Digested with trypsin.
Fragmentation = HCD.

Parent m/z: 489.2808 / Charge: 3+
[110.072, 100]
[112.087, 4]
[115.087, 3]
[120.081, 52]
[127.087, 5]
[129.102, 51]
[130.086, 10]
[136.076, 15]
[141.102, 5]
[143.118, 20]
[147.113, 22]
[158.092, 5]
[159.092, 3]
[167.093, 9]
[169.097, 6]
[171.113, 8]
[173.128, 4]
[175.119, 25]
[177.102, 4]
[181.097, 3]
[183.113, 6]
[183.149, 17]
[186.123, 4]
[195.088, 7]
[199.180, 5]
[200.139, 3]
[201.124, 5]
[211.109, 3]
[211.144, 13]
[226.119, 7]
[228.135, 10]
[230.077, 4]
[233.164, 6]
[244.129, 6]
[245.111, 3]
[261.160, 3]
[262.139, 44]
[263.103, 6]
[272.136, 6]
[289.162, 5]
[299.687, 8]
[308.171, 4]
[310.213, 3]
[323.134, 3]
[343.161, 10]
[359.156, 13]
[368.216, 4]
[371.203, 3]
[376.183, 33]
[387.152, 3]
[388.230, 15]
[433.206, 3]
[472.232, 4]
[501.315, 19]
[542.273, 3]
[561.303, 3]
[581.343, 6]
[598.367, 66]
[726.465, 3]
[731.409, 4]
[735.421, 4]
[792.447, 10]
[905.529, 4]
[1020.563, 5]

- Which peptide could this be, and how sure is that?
  KGLFDLGHPLVNR, confident, 99%

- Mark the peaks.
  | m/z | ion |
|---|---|
| 175.119 | y1 |
| 289.162 | y2 |
| 388.230 | y3 |
| 501.315 | y4 |
| 598.367 | y5 |
| 299.687 | y5 2+ |
| 735.421 | y6 |
| 368.216 | y6 2+ |
| 792.447 | y7 |
| 905.529 | y8 |
| 1020.563 | y9 |
| 186.123 | b2 |
| 561.303 | b5 |
| 731.409 | b7 |
| 158.092 | y1-NH3 |
| 272.136 | y2-NH3 |
| 371.203 | y3-NH3 |
| 581.343 | y5-NH3 |
| 169.097 | b2-NH3 |
| 141.102 | b3-H2O 2+ |
| 143.118 | int(GL-CO) |
| 167.093 | int(GH-CO) |
| 171.113 | int(GL) |
| 183.149 | int(PL-CO) |
| 195.088 | int(GH) |
| 211.144 | int(PL) |
| 233.164 | int(LF-CO) |
| 261.160 | int(LF) |
| 263.103 | int(FD) |
| 308.171 | int(LGH) |
| 310.213 | int(PLV) |
| 433.206 | int(GLFD) |
| 110.072 | immonium H |
| 112.087 | immonium R-NH3 |
| 120.081 | immonium F |

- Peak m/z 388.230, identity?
  m/z 388.230 corresponds to y3, i.e. the last 3 residues (VNR), charge 1+.